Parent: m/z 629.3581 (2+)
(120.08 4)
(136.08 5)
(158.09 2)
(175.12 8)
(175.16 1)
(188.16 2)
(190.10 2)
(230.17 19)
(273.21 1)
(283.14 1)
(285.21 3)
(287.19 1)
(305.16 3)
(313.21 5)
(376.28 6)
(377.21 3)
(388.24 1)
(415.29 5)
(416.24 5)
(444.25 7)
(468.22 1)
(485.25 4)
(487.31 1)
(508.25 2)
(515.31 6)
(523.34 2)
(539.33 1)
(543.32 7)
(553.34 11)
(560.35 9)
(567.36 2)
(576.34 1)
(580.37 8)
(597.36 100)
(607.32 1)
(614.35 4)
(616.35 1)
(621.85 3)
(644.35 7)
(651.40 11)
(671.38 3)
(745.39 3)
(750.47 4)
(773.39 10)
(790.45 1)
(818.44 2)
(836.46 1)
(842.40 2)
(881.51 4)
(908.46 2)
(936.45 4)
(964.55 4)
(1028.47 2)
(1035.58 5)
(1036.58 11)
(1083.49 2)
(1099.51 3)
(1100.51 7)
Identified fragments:
mz,ion
120.08,imm. F
230.17,whole tag
376.28,y1
377.21,b1
444.25,b2-CH4SO
508.25,b2
523.34,y2
543.32,b3-CH4SO
580.37,y3
597.36,precursor-CH4SO 2+
607.32,b3
614.35,b4-CH4SO
651.40,y4
671.38,b5-CH4SO
750.47,y5
818.44,b6-CH4SO
881.51,y6
Possible peptides:
1) [+229.1629]-M[+15.9949]MVAGFK[+229.1629], probable, 90%
Mods: a TMT 6/10/11-plex tag on the N-terminus, oxidation on M1 and a TMT 6/10/11-plex tag on K7 | Calculated mass: 1256.7027 Da | Mass error: -0.8 ppm | Bond coverage: 6 of 6

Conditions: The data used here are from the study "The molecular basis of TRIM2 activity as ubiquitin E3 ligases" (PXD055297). Species listed for the study: Homo sapiens and Mus musculus. Enzyme: trypsin. Frag. method: HCD.